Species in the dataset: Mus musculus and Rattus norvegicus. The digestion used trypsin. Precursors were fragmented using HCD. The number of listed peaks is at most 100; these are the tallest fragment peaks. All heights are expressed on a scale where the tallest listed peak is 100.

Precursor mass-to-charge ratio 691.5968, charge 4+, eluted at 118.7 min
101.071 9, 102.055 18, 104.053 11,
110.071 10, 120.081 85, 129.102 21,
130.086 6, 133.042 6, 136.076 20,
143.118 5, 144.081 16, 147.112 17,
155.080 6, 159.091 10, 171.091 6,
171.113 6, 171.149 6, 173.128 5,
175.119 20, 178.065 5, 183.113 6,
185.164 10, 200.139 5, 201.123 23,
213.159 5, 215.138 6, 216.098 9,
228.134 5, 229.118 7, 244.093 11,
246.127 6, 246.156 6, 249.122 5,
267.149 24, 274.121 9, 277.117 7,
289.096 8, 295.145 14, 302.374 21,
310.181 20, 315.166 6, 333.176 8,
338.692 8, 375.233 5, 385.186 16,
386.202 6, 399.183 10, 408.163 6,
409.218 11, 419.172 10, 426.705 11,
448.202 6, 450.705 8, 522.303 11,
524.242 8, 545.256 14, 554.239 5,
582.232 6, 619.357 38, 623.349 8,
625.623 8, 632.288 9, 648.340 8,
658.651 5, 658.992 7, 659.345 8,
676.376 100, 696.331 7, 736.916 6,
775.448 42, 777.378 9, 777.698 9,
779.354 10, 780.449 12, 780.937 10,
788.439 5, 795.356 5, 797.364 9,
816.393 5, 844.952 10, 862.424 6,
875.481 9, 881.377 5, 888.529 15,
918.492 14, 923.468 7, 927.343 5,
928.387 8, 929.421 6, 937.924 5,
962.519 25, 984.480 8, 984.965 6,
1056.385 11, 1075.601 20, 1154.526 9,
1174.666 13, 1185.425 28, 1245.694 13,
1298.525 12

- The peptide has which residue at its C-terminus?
  Lysine, symbol K.

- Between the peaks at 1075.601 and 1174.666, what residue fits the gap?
  The residue matching the gap of 99.065 is valine (V), residue mass 99.068.

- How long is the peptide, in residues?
  It contains 25 residues.

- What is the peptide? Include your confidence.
  HKEEC[Carbamidomethyl]LMFESGAVAVLSSAEKEAIK
ID confidence: 0.99

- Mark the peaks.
  102.055 = imm(E), 104.053 = imm(M), 110.071 = imm(H), 120.081 = imm(F), 129.102 = y1-H2O, 130.086 = y1-NH3, 133.042 = imm(C(cam)), 147.112 = y1, 216.098 = internal-SGA, 228.134 = internal-GAV, 315.166 = internal-SGAV, 399.183 = b6++, 408.163 = internal-MFE, 524.242 = b4, 623.349 = y12++, 736.916 = y15++, 779.354 = b6-H2O, 780.449 = y16++, 788.439 = y7, 795.356 = b14++, 797.364 = b6, 844.952 = y17++, 875.481 = y8, 918.492 = y18++, 928.387 = b7, 962.519 = y9, 1075.601 = y10, 1174.666 = y11, 1245.694 = y12

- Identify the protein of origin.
  Synaptojanin-1 (Synj1, Q8CHC4, Mus musculus), residues 26 to 50; the same sequence is also encoded elsewhere (other genes: 1).

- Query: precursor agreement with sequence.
  m/z calculated: 691.5978. Resulting error: -1.4 ppm.

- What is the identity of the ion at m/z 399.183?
  What appears at m/z 399.183 is b6++, namely the first 6 residues (HKEECL), charge 2+.